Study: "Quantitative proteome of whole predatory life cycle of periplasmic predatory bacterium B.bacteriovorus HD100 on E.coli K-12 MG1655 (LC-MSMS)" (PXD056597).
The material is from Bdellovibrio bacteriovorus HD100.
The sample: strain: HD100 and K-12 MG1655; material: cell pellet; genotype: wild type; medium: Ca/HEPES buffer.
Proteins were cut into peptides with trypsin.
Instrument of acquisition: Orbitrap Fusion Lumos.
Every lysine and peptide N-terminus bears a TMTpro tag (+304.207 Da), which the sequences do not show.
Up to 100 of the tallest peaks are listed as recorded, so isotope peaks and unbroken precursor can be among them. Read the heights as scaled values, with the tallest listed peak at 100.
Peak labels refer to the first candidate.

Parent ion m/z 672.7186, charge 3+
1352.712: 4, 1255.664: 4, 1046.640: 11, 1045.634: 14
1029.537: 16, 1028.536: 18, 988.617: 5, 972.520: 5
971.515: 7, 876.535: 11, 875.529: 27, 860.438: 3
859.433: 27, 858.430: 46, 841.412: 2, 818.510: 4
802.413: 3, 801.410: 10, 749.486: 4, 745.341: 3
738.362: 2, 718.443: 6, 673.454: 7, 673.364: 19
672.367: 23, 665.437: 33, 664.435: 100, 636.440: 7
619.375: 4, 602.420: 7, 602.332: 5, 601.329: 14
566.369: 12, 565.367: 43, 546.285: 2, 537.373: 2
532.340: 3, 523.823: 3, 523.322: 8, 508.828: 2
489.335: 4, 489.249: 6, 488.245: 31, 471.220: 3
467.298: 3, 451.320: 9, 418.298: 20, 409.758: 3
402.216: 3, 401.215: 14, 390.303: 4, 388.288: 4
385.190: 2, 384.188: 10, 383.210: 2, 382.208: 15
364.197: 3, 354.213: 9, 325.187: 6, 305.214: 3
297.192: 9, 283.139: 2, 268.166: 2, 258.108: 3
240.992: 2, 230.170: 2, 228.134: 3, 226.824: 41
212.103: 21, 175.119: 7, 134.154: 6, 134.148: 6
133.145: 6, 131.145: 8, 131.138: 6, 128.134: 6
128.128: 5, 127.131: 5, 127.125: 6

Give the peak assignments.
175.119 is y1 +R | 401.215 is y3 +PE | 488.245 is y4 +S | 601.329 is y5 +L | 801.410 is y7 +EA | 858.430 is y8 +G | 971.515 is y9 +L | 1028.536 is y10 +G | 1255.664 is y13 +GGL | 1352.712 is y14 +P | 418.298 is b1 +L | 565.367 is b2 +F | 664.435 is b3 +V | 818.510 is b5 +PG | 875.529 is b6 +G | 988.617 is b7 +L | 1045.634 is b8 +G | 384.188 is y3-NH3 | 471.220 is y4-NH3 | 841.412 is y8-NH3 | 390.303 is a1 | 537.373 is a2 | 636.440 is a3 | 212.103 is internal-PGG | 228.134 is internal-GGL | 258.108 is internal-GEA | 325.187 is internal-PGGL | 382.208 is internal-PGGLG | 305.214 is tag ion | 127.125 is reporter ion | 127.131 is reporter ion | 128.128 is reporter ion | 128.134 is reporter ion | 131.138 is reporter ion | 131.145 is reporter ion | 133.145 is reporter ion | 134.148 is reporter ion | 134.154 is reporter ion | 383.210 is internal-PGGLG 13C | 385.190 is y3-NH3 13C | 402.216 is y3 13C | 489.249 is y4 13C | 566.369 is b2 13C | 602.332 is y5 13C | 665.437 is b3 13C | 802.413 is y7 13C | 859.433 is y8 13C | 860.438 is y8 13C2 | 876.535 is b6 13C | 972.520 is y9 13C | 1029.537 is y10 13C | 1046.640 is b8 13C

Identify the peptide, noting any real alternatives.
LFVPGGLGLGEALSPER
Certainty: very strong
Next best: none

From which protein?
Cell wall surface anchor family protein (Bd3266, Q6MIA1), residues 1101 to 1117.

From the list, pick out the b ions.
b1, b2, b3, b5, b6, b7 and b8.

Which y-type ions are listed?
y1, y3, y4, y5, y7, y8, y9, y10, y13 and y14.

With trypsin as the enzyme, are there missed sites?
The peptide contains none.